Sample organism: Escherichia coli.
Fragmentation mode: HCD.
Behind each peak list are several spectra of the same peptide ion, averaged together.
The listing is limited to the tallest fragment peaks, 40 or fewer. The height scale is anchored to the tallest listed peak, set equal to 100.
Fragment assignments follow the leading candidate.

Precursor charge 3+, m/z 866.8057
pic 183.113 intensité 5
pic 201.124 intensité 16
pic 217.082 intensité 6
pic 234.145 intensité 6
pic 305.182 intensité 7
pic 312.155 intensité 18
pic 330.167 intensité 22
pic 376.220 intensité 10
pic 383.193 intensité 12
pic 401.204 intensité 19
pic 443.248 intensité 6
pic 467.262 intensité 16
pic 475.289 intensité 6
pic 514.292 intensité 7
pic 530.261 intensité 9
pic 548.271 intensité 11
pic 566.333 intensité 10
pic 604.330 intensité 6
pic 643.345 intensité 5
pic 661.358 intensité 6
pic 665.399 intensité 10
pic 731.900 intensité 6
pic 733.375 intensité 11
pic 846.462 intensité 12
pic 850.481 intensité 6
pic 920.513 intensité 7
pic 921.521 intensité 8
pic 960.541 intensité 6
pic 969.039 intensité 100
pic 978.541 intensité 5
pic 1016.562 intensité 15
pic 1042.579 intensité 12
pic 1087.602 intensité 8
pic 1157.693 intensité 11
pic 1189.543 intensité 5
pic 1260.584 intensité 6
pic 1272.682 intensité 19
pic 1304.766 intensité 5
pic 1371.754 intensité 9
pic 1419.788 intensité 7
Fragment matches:
mz,ion
234.145,y2 +SK
305.182,y3 +A
376.220,y4 +A
475.289,y5 +V
604.330,y6 +E
733.375,y7 +E
846.462,y8 +I
1016.562,y10 +GL
1087.602,y11 +A
1272.682,y14 +GGA
1371.754,y15 +V
201.124,b2 +IS
330.167,b3 +E
443.248,b4 +L
514.292,b5 +A
661.358,b6 +F
183.113,b2-18
312.155,b3-18
643.345,b6-18
217.082,internal SE
401.204,internal SELA
Top hit: ISELAFPPSK[Carboxymethyl]VVGGAAGLIEEVAASK
Assignment confidence: high
Mods: carboxymethylation on K10 | Molecular formula: C117H192N28O38 | Monoisotopic mass: 2597.3952 Da | Matched intensity: 46% | Bonds covered: 16 of 25 | Protein: Iron uptake system component EfeO (efeO, P0AB24) | Protein positions: 250-275 | Species: Escherichia coli